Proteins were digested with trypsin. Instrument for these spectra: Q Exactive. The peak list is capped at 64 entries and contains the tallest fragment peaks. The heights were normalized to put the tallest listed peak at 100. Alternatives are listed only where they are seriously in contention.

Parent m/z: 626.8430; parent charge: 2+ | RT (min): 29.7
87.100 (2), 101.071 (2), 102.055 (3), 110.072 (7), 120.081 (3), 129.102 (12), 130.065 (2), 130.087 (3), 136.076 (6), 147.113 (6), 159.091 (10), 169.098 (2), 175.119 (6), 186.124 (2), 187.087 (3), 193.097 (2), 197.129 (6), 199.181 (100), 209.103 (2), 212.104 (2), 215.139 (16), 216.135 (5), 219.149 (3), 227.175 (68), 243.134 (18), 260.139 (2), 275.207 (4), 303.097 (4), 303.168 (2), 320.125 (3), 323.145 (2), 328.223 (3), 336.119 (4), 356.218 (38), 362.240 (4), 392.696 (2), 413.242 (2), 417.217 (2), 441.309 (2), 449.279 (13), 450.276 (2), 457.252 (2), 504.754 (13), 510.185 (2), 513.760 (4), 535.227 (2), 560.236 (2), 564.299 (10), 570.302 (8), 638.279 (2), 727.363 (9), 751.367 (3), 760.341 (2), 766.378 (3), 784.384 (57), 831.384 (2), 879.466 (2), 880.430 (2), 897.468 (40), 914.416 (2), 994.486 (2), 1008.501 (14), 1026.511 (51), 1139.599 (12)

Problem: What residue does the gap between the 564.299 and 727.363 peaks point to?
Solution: Observed difference: 163.064. Matching residue: tyrosine (Y). Residue mass: 163.063.

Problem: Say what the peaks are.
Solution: {"y1 +K": 147.113, "y2 +K": 275.207, "y3 +S": 362.240, "y5 +DS": 564.299, "y6 +Y": 727.363, "y7 +G": 784.384, "y7^2": 392.696, "y8 +I": 897.468, "y9 +E": 1026.511, "y9^2": 513.760, "y10 +L": 1139.599, "y10^2": 570.302, "b2 +IL": 227.175, "b3 +E": 356.218, "y1-H2O": 129.102, "y1-NH3": 130.087, "y7-H2O": 766.378, "y8-H2O": 879.466, "y9-H2O": 1008.501, "y9-H2O^2": 504.754, "a2": 199.181, "a3": 328.223, "internal LE-CO": 215.139, "internal SK": 216.135, "internal LE": 243.134, "internal SSK": 303.168, "internal GYD": 336.119, "internal LEIG": 413.242, "immonium E": 102.055, "immonium Y": 136.076}

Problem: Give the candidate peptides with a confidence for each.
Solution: ILEIGYDSSKK
ID confidence: 99%